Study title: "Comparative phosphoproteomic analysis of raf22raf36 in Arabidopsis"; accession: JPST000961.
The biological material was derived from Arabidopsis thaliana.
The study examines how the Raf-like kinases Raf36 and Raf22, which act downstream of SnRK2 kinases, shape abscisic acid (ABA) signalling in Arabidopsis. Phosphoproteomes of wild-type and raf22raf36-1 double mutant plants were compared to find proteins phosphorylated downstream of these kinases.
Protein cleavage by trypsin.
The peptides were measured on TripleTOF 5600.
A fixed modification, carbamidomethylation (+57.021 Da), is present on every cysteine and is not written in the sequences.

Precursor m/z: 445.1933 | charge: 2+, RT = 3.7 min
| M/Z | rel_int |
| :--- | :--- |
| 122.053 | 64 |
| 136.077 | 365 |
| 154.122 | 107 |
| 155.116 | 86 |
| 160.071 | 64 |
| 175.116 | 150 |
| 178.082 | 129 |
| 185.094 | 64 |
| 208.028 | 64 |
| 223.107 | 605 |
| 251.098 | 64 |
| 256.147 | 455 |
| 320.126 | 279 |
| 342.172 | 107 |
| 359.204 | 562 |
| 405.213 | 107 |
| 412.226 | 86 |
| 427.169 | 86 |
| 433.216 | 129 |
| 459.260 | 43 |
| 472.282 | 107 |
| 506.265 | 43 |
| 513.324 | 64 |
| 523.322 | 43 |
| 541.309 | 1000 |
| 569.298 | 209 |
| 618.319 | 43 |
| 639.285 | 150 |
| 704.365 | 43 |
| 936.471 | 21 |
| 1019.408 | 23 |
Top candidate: SYS[Phospho]IPSR
P(correct): 0.99
Elemental formula: C35H57N10O15P
Theoretical neutral mass: 888.3742 Da
Matched intensity: 66%
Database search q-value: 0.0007
Precursor neutral mass: 888.372 Da
Stretches of unproven order: S1-Y2, P5-S6
Matched peaks: Imm-Y (136.077); y1 (175.116); a2 (223.107); b2 (251.098); b3-H3PO4 (320.126); y3-NH3 (342.172); y3 (359.204); b4-H3PO4 (433.216); y4 (472.282); y5-H3PO4 (541.309); y5 (639.285); y6-H3PO4 (704.365)